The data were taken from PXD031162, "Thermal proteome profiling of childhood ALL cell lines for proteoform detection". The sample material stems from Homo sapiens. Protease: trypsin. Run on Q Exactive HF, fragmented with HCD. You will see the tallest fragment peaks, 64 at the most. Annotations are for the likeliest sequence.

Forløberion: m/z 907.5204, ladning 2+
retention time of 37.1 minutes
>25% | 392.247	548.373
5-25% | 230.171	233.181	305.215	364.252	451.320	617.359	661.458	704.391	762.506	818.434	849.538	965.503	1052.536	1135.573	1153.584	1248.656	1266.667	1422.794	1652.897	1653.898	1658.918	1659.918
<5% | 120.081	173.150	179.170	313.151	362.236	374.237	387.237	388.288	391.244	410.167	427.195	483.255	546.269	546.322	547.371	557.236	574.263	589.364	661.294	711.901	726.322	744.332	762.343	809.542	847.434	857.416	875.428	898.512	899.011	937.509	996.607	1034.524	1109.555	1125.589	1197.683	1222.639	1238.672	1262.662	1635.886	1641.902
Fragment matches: immonium F = 120.081 | tag ion = 305.215 | internal PGAS = 313.151 | a1 = 364.252 | b1 = 392.247 | internal PGASN = 427.195 | y1 = 451.320 | b3 = 546.322 | y2 = 548.373 | internal PGASNF = 574.263 | a4 = 589.364 | b4 = 617.359 | y3 = 661.458 | b5 = 704.391 | y11 2+ = 711.901 | y4 = 762.506 | b6 = 818.434 | y5 = 849.538 | precursor-H2O 2+ = 898.512 | precursor-NH3 2+ = 899.011 | a7 = 937.509 | b7 = 965.503 | y6 = 996.607 | b8-H2O = 1034.524 | b8 = 1052.536 | a9 = 1125.589 | b9-H2O = 1135.573 | b9 = 1153.584 | y8 = 1197.683 | a10 = 1238.672 | b10-H2O = 1248.656 | b10 = 1266.667 | y11 = 1422.794
Leading candidate: [+304.2071]-SPGASNFSTLPK[+304.2071] 99%
Elemental formula: C69[13C]14H134N16[15N]4O24 | Calculated monoisotopic mass: 1813.0231 Da | Error: +1.7 ppm | Matched intensity: 75% | Bond coverage: 10 of 11 | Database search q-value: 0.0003 | Protein's organism: Homo sapiens